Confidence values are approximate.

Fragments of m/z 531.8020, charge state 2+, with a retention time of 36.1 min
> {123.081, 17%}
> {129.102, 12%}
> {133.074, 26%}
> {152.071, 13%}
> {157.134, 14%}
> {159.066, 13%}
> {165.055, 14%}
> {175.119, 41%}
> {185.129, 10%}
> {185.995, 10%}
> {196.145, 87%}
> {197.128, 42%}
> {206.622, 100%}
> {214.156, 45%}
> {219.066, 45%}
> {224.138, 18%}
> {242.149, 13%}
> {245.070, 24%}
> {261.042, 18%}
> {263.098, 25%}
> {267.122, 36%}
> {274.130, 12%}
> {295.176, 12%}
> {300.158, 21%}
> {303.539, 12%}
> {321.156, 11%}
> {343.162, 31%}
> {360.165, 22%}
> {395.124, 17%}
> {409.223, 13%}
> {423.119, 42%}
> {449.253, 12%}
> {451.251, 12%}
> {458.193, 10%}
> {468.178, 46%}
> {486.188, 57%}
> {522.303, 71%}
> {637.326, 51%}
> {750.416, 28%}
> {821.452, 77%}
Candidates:
1) QLALDIAYR (confidence 99%)
Modifications: none | Molecular formula: C48H79N13O14 | Monoisotopic mass: 1061.5869 Da | Precursor mass error: +2.4 ppm | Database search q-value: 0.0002
Marked peaks: 175.119: y1, 409.223: y3, 522.303: y4, 637.326: y5, 750.416: y6, 821.452: y7, 242.149: b2, 321.156: y2-NH3, 224.138: b2-H2O, 295.176: b3-H2O, 214.156: a2, 300.158: int(ALD)

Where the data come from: The biological material was derived from Pyrococcus furiosus. His-tag pulldown on MagneHis beads from lysed cells, acetone precipitation, SDS-PAGE with 23 gel slices, in-gel trypsin digestion, C18 nanoLC, Q Exactive HF DDA Top30; Mascot-merged results per lane. Conditions of this sample: strain: HisOnly; material: His-tag affinity eluate from cell lysate; genotype: plasmid expressing 6xHis-tag only; treatment: pulldown bait: His-tag only (control); time: 12 hours growth; medium: half-strength SME with yeast extract, peptone, pyruvate; setting: 95 °C, anaerobic. Protein cleavage by trypsin. Which instrument? Q Exactive HF.